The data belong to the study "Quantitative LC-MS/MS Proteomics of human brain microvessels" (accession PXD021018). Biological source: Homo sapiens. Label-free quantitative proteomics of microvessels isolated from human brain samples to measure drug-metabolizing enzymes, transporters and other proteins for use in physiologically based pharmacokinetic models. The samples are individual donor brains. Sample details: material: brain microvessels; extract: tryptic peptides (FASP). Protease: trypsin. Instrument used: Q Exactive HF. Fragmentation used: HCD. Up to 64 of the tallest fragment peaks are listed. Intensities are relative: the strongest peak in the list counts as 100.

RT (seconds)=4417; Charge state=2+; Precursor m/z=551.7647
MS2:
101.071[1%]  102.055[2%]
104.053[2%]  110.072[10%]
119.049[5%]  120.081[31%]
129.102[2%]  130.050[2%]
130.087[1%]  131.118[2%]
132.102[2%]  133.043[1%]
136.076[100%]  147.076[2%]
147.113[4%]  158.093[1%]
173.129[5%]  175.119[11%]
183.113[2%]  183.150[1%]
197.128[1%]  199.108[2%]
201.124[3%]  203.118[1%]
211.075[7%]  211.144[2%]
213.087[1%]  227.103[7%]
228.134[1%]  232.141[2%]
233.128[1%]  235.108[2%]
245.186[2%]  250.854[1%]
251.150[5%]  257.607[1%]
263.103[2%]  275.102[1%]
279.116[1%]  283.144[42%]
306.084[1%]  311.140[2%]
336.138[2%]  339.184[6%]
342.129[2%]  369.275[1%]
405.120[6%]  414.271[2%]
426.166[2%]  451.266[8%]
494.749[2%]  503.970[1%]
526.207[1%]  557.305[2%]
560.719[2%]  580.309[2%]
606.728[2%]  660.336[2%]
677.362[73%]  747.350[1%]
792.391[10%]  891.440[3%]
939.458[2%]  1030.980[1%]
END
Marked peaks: 102.055 -> E immonium | 120.081 -> F immonium | 136.076 -> Y immonium | 158.093 -> y1-NH3 | 175.119 -> y1 | 199.108 -> internal-PE-CO | 213.087 -> internal-DP | 227.103 -> internal-PE | 235.108 -> internal-FD-CO | 263.103 -> internal-FD | 283.144 -> a2 | 311.140 -> b2 | 339.184 -> y5 2+ | 342.129 -> internal-DPE | 426.166 -> b3 | 451.266 -> y3 | 580.309 -> y4 | 660.336 -> y5-NH3 | 677.362 -> y5 | 792.391 -> y6 | 939.458 -> y7
Leading candidate: YFDPELYR (0.99)
Mods: none
Formula: C53H71N11O15
Calculated monoisotopic mass: 1101.5131 Da
Precursor error: +1.6 ppm
Intensity explained: 75%
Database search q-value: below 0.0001
Protein's organism: Homo sapiens
Measured neutral mass: 1101.515 Da
Termini: one end was not made by the enzyme